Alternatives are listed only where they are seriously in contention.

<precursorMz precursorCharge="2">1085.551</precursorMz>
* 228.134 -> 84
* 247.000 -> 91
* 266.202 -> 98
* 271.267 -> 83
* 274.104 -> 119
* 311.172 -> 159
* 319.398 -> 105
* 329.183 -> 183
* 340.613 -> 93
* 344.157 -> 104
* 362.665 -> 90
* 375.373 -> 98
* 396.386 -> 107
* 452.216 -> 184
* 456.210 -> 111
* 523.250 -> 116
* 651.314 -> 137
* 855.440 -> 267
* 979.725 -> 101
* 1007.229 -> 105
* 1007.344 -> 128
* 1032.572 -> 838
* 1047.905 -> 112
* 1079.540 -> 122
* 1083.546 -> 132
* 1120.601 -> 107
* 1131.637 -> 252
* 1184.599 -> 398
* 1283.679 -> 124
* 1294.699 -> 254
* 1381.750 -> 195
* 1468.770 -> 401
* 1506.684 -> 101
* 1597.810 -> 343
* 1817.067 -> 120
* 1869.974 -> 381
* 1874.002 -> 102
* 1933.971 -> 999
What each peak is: y10 at 1032.572 | y11 at 1131.637 | y12 at 1294.699 | y13 at 1381.750 | y14 at 1468.770 | y15 at 1597.810 | b3 at 274.104
Matches:
  ASDVSIESSYVPLTTVATSSR (0.90)
PTMs: none
Elemental formula: C92H152N24O36
Calculated mass: 2169.0801 Da
Intensity explained: 32%
Bonds covered: 7 of 20
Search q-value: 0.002
Protein match: Probable serine/threonine-protein kinase HSL1 (HSL1, P34244)
Position in protein: 944-964
Organism: Saccharomyces cerevisiae
Neutral mass: 2169.087 Da
Stretches of unproven order: A1-D3, V4-I6, P12-R21

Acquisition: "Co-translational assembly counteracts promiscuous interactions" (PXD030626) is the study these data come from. Source organism: Saccharomyces cerevisiae. Recorded for this sample: material: affinity pull-down eluate. Cleavage enzyme: trypsin. Which instrument? Orbitrap Fusion Lumos. Fragments with a clear isotope pattern were recalculated as singly charged ions.